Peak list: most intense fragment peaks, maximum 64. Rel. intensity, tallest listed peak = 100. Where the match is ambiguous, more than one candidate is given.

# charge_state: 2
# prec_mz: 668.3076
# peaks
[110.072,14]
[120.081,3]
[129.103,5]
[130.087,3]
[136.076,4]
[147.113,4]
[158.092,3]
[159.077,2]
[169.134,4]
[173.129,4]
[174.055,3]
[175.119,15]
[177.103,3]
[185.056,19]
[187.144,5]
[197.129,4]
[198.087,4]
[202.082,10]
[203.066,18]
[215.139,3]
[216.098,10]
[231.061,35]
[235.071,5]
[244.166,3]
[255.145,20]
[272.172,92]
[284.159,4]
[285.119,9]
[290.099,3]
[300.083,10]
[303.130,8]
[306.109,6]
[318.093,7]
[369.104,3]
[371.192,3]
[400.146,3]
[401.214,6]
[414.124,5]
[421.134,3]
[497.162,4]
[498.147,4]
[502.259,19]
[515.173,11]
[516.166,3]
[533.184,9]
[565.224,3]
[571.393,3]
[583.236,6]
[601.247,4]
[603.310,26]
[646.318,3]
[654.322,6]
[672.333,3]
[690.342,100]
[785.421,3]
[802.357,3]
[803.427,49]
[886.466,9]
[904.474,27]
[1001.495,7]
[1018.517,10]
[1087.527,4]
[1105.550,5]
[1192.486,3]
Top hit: DDSNTLSTTEPR
Reliability: secure
Calculated monoisotopic mass: 1334.5950 Da | Mass error: +4.2 ppm | Matched intensity: 79% | Precursor neutral mass: 1334.601 Da
Peaks accounted for: 158.092 = y1-NH3 | 175.119 = y1 | 187.144 = int(TL-CO) | 197.129 = int(TL-H2O) | 198.087 = int(NT-H2O) | 202.082 = int(SN) | 203.066 = a2 | 215.139 = int(TL) | 216.098 = int(NT) | 231.061 = b2 | 255.145 = y2-NH3 | 272.172 = y2 | 285.119 = int(SNT-H2O) | 290.099 = a3 | 300.083 = b3-H2O | 303.130 = int(SNT) | 318.093 = b3 | 401.214 = y3 | 414.124 = b4-H2O | 502.259 = y4 | 515.173 = b5-H2O | 533.184 = b5 | 603.310 = y5 | 672.333 = y6-H2O | 690.342 = y6 | 785.421 = y7-H2O | 803.427 = y7 | 886.466 = y8-H2O | 904.474 = y8 | 1001.495 = y9-NH3 | 1018.517 = y9 | 1105.550 = y10

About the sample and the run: Species listed for the study: Spodoptera frugiperda and Trichoplusia ni. Experimental condition: strain: Sf21; material: cells; extract: tryptic peptides, high pH reversed-phase prefractionated; method: MaxQuant Andromeda peak list, HCD FTMS. Proteins were proteolysed with trypsin. Processing: isotope clusters collapsed and converted to charge 1; other peaks left as measured.